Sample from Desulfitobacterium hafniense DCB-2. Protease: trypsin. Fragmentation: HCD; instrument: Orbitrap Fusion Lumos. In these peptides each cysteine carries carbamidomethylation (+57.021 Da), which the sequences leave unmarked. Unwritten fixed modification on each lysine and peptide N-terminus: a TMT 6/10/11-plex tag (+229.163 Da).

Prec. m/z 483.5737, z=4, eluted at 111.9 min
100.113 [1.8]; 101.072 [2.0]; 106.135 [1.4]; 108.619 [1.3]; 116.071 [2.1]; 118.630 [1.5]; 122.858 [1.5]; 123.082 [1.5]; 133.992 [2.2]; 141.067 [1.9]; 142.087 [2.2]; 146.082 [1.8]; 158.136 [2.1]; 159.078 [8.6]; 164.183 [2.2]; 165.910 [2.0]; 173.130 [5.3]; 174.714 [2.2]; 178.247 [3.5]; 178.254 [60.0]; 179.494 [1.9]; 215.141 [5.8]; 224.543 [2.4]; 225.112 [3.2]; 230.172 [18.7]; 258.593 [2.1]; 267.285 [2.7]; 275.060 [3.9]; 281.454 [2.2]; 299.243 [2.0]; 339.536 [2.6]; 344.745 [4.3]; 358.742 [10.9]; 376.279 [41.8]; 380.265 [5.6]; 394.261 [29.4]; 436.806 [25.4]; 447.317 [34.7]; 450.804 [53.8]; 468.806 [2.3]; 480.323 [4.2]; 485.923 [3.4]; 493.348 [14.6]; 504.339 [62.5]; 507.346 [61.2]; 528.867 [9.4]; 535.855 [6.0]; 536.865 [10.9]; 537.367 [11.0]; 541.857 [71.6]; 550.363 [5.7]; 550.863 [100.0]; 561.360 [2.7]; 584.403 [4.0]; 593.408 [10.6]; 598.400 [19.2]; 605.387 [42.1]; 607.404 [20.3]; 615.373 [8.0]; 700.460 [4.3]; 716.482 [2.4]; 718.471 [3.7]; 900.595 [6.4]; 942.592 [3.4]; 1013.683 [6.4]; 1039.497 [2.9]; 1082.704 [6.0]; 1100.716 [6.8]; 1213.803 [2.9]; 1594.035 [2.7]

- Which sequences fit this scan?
  KEALLSLLTGAK, 99%

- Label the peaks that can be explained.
  376.279 -> y1+, 447.317 -> y2+, 504.339 -> y3+, 605.387 -> y4+, 718.471 -> y5+, 716.482 -> b2+, 358.742 -> b2++, 394.261 -> b3++, 900.595 -> b4+, 450.804 -> b4++, 1013.683 -> b5+, 507.346 -> b5++, 1100.716 -> b6+, 550.863 -> b6++, 1213.803 -> b7+, 607.404 -> b7++, 700.460 -> y5-H2O+, 1082.704 -> b6-H2O+, 541.857 -> b6-H2O++, 598.400 -> b7-H2O++, 141.067 -> int. TG-H2O, 159.078 -> int. TG, 215.141 -> int. LT, 230.172 -> tag ion

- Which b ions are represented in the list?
  b2, b3, b4, b5, b6 and b7.

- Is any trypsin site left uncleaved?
  Missed cleavage count: 1; located after K1.